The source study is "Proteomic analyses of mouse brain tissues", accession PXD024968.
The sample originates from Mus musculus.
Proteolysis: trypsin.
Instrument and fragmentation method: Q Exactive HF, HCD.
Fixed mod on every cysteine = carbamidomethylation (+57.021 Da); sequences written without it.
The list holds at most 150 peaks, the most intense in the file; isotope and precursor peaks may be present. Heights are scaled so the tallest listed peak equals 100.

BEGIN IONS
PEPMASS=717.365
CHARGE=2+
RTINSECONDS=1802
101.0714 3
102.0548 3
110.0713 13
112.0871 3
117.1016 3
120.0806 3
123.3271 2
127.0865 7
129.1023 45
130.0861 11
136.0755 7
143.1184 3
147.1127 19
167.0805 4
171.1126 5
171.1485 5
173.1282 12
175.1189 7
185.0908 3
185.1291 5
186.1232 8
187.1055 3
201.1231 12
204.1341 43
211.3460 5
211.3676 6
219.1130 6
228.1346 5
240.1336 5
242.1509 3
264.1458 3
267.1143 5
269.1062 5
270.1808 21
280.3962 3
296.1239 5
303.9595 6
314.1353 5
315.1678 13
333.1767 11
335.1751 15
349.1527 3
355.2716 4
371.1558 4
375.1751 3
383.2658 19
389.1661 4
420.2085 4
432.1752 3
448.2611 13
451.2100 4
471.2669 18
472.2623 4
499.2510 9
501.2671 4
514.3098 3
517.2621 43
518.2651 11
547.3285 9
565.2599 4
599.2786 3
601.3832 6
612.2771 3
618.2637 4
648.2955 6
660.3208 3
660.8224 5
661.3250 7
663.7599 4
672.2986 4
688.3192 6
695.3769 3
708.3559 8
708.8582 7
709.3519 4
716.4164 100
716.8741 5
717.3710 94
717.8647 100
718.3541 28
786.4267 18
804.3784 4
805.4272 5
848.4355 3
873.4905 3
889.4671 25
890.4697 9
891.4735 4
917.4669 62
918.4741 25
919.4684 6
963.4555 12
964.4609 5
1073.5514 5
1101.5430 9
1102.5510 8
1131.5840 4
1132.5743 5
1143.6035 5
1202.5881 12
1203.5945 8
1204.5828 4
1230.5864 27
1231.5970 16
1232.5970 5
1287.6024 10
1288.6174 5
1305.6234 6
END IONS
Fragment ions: 102.05 = Imm-E, 112.09 = Imm-R-NH3, 120.08 = Imm-F, 129.10 = y1-H2O, 130.09 = y1-NH3, 147.11 = y1, 167.08 = PS-H2O internal, 173.13 = a2, 185.09 = PS internal, 186.12 = y2-H2O, 187.11 = y2-NH3, 201.12 = b2, 204.13 = y2, 219.11 = AF internal, 296.12 = PSE-H2O internal, 314.14 = PSE internal, 315.17 = b3, 333.18 = y3, 371.16 = PSEG internal, 420.21 = y4, 471.27 = b4, 499.25 = y5-H2O, 517.26 = y5, 518.27 = y5+i, 648.30 = y6, 660.82 = y12^2, 661.33 = y12^2+i, 708.36 = p-H2O^2, 708.86 = p-H2O^2+i, 786.43 = b7, 889.47 = a8, 890.47 = a8+i, 891.47 = a8+2i, 917.47 = b8, 918.47 = b8+i, 963.46 = y9, 964.46 = y9+i, 1073.55 = a10, 1101.54 = b10, 1102.55 = b10+i, 1230.59 = b11, 1231.60 = b11+i, 1232.60 = b11+2i, 1287.60 = b12
Sequence: ISNRPAFMPSEGK (near certain, 99%)
Modified residues: none; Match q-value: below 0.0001; Organism: Mus musculus; Measured neutral mass: 1432.715 Da; Residues whose order the peaks leave open: P5-F7